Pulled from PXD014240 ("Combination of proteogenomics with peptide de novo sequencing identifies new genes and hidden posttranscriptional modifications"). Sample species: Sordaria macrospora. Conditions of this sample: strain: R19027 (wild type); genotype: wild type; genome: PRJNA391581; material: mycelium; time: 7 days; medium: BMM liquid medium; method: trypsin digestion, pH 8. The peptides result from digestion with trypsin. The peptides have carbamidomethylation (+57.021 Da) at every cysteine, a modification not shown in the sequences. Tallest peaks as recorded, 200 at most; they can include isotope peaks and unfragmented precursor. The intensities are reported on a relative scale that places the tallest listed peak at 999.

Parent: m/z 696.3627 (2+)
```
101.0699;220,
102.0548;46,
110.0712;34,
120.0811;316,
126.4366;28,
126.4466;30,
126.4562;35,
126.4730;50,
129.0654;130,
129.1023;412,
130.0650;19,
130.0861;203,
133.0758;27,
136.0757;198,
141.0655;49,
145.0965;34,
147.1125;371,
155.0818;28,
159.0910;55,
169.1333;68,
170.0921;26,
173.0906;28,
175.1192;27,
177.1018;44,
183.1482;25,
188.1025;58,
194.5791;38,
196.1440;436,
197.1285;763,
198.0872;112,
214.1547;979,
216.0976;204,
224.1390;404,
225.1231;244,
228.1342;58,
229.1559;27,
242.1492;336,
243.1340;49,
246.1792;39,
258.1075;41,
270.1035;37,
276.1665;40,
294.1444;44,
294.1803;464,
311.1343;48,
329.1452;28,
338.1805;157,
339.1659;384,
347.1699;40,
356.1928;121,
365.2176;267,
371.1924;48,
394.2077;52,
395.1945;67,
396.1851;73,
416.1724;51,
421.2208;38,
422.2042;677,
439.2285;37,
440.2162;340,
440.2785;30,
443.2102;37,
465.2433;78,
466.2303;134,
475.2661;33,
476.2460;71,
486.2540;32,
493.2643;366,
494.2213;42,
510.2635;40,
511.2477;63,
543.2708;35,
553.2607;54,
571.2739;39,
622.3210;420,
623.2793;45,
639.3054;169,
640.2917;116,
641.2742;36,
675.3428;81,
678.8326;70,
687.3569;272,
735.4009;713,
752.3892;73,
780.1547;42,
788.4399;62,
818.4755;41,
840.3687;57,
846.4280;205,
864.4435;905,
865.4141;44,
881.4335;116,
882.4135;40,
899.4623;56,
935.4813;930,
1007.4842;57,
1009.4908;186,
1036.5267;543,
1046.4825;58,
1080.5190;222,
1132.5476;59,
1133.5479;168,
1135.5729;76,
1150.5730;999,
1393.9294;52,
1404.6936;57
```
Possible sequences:
* QLNTAELEQAFK | very strong
Monoisotopic mass: 1390.7092 Da; Matched intensity: 70%; Bond coverage: 9 of 11; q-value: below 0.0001; Species: Sordaria macrospora; Order not fixed by the main ion series: Q1-L2, E8-Q9
Fragment annotation:
| m/z | ion |
|---|---|
| 101.0699 | a1 |
| 102.0548 | E immonium |
| 120.0811 | F immonium |
| 129.1023 | y1-H2O |
| 130.0861 | y1-NH3 |
| 145.0965 | internal TA-CO |
| 147.1125 | y1 |
| 155.0818 | internal TA-H2O |
| 173.0906 | internal TA |
| 188.1025 | internal NT-CO |
| 198.0872 | internal NT-H2O |
| 214.1547 | a2 |
| 216.0976 | internal NT |
| 224.1390 | b2-H2O |
| 225.1231 | b2-NH3 |
| 228.1342 | internal LN |
| 242.1492 | b2 |
| 243.1340 | internal EL |
| 258.1075 | internal EQ |
| 294.1803 | y2 |
| 311.1343 | internal EQA-H2O |
| 329.1452 | internal EQA |
| 338.1805 | b3-H2O |
| 339.1659 | b3-NH3 |
| 347.1699 | internal QAF |
| 356.1928 | b3 |
| 365.2176 | y3 |
| 371.1924 | internal LEQ |
| 439.2285 | b4-H2O |
| 440.2162 | b4-NH3 |
| 443.2102 | internal AELE |
| 475.2661 | y4-H2O |
| 476.2460 | y4-NH3 |
| 510.2635 | b5-H2O |
| 511.2477 | b5-NH3 |
| 622.3210 | y5 |
| 639.3054 | b6-H2O |
| 640.2917 | b6-NH3 |
| 687.3569 | precursor-H2O^2 |
| 735.4009 | y6 |
| 752.3892 | b7-H2O |
| 846.4280 | y7-H2O |
| 864.4435 | y7 |
| 881.4335 | b8-H2O |
| 882.4135 | b8-NH3 |
| 935.4813 | y8 |
| 1009.4908 | b9-H2O |
| 1036.5267 | y9 |
| 1133.5479 | y10-NH3 |
| 1150.5730 | y10 |